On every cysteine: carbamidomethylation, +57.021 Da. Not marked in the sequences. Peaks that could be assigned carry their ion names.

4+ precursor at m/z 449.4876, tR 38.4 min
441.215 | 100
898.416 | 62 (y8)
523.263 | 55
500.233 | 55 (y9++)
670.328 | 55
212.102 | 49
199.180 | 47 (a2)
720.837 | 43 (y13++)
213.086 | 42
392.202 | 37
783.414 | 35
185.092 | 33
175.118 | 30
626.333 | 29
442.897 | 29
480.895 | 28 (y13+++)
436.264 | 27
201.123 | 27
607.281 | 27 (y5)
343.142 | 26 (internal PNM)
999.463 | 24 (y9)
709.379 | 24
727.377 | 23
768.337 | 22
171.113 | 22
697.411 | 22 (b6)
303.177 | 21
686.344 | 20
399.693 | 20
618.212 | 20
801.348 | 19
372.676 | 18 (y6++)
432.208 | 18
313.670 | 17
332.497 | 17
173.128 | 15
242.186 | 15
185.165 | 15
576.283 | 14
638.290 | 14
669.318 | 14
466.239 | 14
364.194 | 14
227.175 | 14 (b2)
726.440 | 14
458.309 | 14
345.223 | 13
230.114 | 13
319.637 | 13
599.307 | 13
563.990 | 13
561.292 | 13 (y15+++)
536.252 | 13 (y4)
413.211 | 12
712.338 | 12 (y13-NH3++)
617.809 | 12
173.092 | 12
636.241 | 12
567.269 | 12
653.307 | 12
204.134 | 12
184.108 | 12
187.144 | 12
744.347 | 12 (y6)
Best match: LLKPNMVTPGHACTQK (firm, 99%)
Calculated mass: 1793.9280 Da | Precursor error: -3.8 ppm | Share of listed intensity explained: 27% | Bond coverage: 9 of 15 | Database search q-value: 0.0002 | Source protein: Fructose-bisphosphate aldolase (Aldoa, A0A061IB69) | Protein positions: 282-297 | Organism: Cricetulus griseus | Measured neutral mass: 1793.921 Da | Residues whose order the peaks leave open: P4-M6, P9-G10, C13-K16

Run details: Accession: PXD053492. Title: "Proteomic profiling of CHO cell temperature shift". Taxonomy: Cricetulus griseus. Sample conditions: strain: CHO-K1 (monoclonal antibody producing); material: cells; medium: SFM-II; treatment: temperature shift to 31 °C. Digest: trypsin. Measured on Orbitrap Eclipse (HCD).